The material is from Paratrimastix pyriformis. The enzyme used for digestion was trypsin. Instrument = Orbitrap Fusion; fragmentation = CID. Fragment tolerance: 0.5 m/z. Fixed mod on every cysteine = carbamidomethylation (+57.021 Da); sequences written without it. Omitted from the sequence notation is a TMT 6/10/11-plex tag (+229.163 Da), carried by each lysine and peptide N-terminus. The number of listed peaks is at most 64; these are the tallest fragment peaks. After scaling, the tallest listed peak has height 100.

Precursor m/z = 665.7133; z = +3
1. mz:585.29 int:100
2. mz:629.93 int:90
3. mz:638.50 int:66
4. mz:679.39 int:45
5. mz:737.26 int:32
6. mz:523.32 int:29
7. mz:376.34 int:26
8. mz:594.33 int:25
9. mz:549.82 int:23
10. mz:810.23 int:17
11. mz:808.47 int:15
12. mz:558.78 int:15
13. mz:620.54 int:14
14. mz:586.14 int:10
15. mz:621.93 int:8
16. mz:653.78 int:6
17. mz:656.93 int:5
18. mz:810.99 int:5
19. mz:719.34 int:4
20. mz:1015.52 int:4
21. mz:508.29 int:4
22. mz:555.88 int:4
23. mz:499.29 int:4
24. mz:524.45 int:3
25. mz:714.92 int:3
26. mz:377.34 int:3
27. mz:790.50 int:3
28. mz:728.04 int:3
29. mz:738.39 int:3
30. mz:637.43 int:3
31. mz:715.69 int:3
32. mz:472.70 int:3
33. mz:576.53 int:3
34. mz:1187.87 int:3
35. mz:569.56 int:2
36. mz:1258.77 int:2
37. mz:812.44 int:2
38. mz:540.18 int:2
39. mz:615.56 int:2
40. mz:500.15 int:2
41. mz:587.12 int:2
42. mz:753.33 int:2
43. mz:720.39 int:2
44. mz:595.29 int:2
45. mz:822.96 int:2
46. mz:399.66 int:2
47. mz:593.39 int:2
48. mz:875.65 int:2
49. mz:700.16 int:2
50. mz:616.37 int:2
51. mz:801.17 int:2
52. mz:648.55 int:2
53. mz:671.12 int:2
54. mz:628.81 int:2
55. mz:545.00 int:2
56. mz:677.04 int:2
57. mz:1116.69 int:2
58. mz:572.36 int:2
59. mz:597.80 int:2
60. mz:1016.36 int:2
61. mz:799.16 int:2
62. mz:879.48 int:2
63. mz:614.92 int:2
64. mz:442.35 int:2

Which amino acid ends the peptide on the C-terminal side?
Residue: lysine (K).

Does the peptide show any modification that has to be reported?
Modifications to report: none.

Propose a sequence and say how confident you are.
ILLMDEATAAVDFK
How sure: 0.99
Other possibilities: none

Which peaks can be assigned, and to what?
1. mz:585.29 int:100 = b9-H2O^2+
2. mz:629.93 int:90 = b10^2+
3. mz:638.50 int:66 = y3
4. mz:679.39 int:45 = b11^2+
5. mz:737.26 int:32 = y4 or b12^2+
6. mz:523.32 int:29 = y2
7. mz:376.34 int:26 = y1
8. mz:594.33 int:25 = b9^2+
9. mz:549.82 int:23 = b8-H2O^2+
10. mz:810.23 int:17 = b13^2+
11. mz:808.47 int:15 = y5
12. mz:558.78 int:15 = b8^2+
13. mz:620.54 int:14 = y3-H2O or b10-H2O^2+
14. mz:586.14 int:10 = ?
15. mz:621.93 int:8 = ?
16. mz:653.78 int:6 = ?
17. mz:656.93 int:5 = ?
18. mz:810.99 int:5 = ?
19. mz:719.34 int:4 = y4-H2O
20. mz:1015.52 int:4 = b7
21. mz:508.29 int:4 = b7^2+
22. mz:555.88 int:4 = ?
23. mz:499.29 int:4 = b7-H2O^2+
24. mz:524.45 int:3 = y2 13C
25. mz:714.92 int:3 = ?
26. mz:377.34 int:3 = y1 13C
27. mz:790.50 int:3 = y5-H2O
28. mz:728.04 int:3 = b12-H2O^2+
29. mz:738.39 int:3 = ?
30. mz:637.43 int:3 = ?
31. mz:715.69 int:3 = ?
32. mz:472.70 int:3 = ?
33. mz:576.53 int:3 = ?
34. mz:1187.87 int:3 = ?
35. mz:569.56 int:2 = b3
36. mz:1258.77 int:2 = b10
37. mz:812.44 int:2 = ?
38. mz:540.18 int:2 = ?
39. mz:615.56 int:2 = ?
40. mz:500.15 int:2 = ?
41. mz:587.12 int:2 = ?
42. mz:753.33 int:2 = ?
43. mz:720.39 int:2 = ?
44. mz:595.29 int:2 = ?
45. mz:822.96 int:2 = ?
46. mz:399.66 int:2 = ?
47. mz:593.39 int:2 = ?
48. mz:875.65 int:2 = ?
49. mz:700.16 int:2 = ?
50. mz:616.37 int:2 = ?
51. mz:801.17 int:2 = ?
52. mz:648.55 int:2 = ?
53. mz:671.12 int:2 = ?
54. mz:628.81 int:2 = ?
55. mz:545.00 int:2 = ?
56. mz:677.04 int:2 = ?
57. mz:1116.69 int:2 = ?
58. mz:572.36 int:2 = ?
59. mz:597.80 int:2 = ?
60. mz:1016.36 int:2 = b7 13C
61. mz:799.16 int:2 = ?
62. mz:879.48 int:2 = ?
63. mz:614.92 int:2 = ?
64. mz:442.35 int:2 = ?

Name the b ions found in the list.
b3, b7, b8, b9, b10, b11 and b13.

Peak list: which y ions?
y1, y2, y3 and y5.